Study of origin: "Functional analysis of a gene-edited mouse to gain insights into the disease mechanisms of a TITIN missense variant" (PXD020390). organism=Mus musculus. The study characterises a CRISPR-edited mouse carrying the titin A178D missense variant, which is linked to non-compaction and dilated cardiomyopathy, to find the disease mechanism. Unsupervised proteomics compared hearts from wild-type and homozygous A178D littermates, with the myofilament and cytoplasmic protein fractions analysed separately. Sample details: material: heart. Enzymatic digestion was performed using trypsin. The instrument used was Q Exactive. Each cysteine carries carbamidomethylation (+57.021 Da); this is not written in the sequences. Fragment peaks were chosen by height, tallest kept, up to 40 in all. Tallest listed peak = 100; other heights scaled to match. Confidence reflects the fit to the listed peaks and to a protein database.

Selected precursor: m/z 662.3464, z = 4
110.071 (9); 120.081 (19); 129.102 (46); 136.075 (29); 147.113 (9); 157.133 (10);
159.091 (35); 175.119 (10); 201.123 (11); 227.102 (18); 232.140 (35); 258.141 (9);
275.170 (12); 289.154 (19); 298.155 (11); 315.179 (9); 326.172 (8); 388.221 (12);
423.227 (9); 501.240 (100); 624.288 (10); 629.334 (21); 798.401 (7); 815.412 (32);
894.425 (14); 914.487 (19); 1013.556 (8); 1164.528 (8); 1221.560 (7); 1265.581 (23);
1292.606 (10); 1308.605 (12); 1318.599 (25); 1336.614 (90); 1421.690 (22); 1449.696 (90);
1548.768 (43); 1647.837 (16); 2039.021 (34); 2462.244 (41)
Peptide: LAPPEVPQTYHDTALVVWKPGDGR
How sure: 90%
Theoretical neutral mass: 2645.3602 Da; Explained intensity: 50%; Cleavages seen: 9 of 23; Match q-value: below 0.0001; Protein: Striated muscle-specific serine/threonine-protein kinase (Speg, Q62407); Precursor neutral mass: 2645.356 Da; Order not shown by the fragments: L1-A2, P3-T13, A14-L15, P20-D22
Identified fragments: [(175.119, "y(1) +R"), (232.140, "y(2) +G"), (501.240, "y(5) +PGD"), (629.334, "y(6) +K"), (815.412, "y(7) +W"), (914.487, "y(8) +V"), (1013.556, "y(9) +V"), (2462.244, "y(22)"), (1449.696, "b(13)"), (157.133, "a(2)"), (227.102, "PE internal"), (315.179, "WK internal"), (326.172, "PEV internal"), (110.071, "H immonium"), (136.075, "Y immonium"), (159.091, "W immonium")]